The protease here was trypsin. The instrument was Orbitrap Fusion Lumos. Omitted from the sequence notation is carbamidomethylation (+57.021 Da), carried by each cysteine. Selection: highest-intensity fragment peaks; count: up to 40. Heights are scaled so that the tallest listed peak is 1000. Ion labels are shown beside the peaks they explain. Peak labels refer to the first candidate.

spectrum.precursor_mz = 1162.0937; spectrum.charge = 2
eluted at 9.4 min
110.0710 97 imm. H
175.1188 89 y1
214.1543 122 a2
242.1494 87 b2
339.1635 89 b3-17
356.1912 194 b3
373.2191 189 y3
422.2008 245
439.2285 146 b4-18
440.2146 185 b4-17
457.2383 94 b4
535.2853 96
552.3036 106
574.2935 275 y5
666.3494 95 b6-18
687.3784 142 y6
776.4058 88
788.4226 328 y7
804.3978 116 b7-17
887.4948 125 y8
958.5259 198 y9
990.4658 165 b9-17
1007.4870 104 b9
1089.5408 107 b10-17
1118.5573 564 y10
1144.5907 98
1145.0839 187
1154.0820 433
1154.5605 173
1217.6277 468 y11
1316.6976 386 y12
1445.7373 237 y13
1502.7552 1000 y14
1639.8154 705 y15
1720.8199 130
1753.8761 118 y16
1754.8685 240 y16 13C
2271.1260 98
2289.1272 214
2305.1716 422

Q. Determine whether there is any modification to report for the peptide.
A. No modification to report.

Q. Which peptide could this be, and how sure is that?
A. QINTLNHGEVVCAVTISNPTR
Estimated probability: 99%

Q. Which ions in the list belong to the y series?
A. y1, y3, y5, y6, y7, y8, y9, y10, y11, y12, y13, y14, y15 and y16.